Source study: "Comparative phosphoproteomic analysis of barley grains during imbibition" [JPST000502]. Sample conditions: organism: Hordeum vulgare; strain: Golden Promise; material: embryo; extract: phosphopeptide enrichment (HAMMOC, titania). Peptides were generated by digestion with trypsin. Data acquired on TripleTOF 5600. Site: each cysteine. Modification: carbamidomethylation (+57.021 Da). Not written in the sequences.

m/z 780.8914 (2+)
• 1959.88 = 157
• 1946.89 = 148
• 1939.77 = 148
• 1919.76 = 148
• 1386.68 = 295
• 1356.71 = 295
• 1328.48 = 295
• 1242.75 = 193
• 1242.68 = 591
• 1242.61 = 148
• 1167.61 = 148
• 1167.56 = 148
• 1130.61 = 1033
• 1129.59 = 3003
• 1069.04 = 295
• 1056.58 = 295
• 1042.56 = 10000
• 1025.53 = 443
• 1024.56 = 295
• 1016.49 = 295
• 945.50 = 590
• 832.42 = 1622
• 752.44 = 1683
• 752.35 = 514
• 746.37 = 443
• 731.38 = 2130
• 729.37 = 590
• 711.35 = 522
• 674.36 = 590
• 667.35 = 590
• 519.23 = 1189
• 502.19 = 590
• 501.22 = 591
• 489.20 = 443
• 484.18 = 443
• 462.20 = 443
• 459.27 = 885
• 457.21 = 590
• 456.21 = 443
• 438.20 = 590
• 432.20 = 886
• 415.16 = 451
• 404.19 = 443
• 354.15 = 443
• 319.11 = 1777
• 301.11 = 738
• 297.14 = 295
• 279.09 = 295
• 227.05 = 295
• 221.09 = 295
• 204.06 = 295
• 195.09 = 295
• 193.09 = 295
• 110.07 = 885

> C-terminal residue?
R, that is, arginine.

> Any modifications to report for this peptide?
Yes, it is modified: oxidation on M1.

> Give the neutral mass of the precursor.
1559.768 Da, the result of (m/z minus 1.00728) times 2.

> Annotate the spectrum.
{"459.27": "y4", "674.36": "y6", "731.38": "y7", "832.42": "y8", "945.50": "y9", "1042.56": "y10", "1129.59": "y11", "1242.68": "y12", "1356.71": "y13", "319.11": "b3", "519.23": "b5", "729.37": "b7", "1386.68": "b14", "1024.56": "y10-18", "1025.53": "y10-17", "415.16": "b4-17", "501.22": "b5-18", "502.19": "b5-17", "711.35": "b7-18"}

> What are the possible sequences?
#1 M[Oxidation]GNLSPLTGSQGQVR (prob. 99%)

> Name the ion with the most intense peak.
m/z 1042.56 is assigned as y10, that is, the last 10 residues (PLTGSQGQVR), charge 1+.

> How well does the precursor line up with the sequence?
The calculated m/z is 780.8936, so the error is -2.8 ppm.

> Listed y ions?
y4, y6, y7, y8, y9, y10, y11, y12 and y13.

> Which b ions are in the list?
b3, b5, b7 and b14.